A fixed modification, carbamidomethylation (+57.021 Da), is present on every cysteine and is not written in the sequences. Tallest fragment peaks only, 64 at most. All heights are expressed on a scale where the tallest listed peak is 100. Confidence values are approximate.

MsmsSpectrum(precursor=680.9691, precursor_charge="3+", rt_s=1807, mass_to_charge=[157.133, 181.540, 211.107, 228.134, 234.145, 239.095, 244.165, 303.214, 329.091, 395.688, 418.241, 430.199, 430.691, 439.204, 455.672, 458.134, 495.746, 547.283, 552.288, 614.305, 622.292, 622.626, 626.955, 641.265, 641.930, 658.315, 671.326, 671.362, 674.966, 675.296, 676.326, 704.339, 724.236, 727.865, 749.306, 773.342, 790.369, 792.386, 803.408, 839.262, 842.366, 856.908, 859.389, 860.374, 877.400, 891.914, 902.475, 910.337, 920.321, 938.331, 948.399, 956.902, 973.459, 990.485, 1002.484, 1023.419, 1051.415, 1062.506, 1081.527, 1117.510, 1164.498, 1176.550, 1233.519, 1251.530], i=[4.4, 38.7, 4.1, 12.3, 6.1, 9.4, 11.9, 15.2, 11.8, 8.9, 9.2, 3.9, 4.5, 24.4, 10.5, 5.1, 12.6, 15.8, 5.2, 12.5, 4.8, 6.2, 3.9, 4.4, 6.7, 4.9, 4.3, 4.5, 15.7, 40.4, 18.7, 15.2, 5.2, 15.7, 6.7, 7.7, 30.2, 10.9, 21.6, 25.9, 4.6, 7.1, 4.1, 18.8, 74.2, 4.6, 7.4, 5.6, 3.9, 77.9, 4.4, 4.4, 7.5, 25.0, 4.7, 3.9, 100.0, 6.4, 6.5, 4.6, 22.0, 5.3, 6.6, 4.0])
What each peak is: 1051.415 -> b9, 938.331 -> b8, 877.400 -> y7, 675.296 -> precursor-17^3, 790.369 -> y6, 839.262 -> b7, 990.485 -> y8, 439.204 -> y7^2, 1164.498 -> b10, 860.374 -> y7-17, 676.326 -> y5, 547.283 -> y4, 674.966 -> precursor-18^3, 727.865 -> y12^2, 303.214 -> y2, 495.746 -> y8^2, 329.091 -> b3, 792.386 -> y13^2, 418.241 -> y3, 395.688 -> y6^2, 773.342 -> y6-17, 973.459 -> y8-17, 856.908 -> y14^2, 1233.519 -> b11-18, 910.337 -> a8, 724.236 -> b6, 552.288 -> y9^2, 458.134 -> b4, 658.315 -> y5-18, 430.691 -> y7-17^2, 859.389 -> y7-18, 1251.530 -> b11, 430.199 -> y7-18^2, 920.321 -> b8-18, 1023.419 -> a9
Candidates:
1. CGQ(-17.03)EEHDVLLSNEEDRK, probability 75%

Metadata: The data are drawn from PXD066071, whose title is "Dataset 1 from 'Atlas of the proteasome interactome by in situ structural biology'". Sample: Homo sapiens. Cells crosslinked with SDA and UV, streptavidin pull-down, TEV elution, digestion; peptides fractionated by size exclusion (Superdex 30) then SCX; Orbitrap Eclipse, BoxCar acquisition, optional FAIMS. The sample: treatment: in situ SDA crosslinking with UV; fraction: SEC fraction 9. The enzyme used for digestion was trypsin. The mass spectrometer was Orbitrap Eclipse.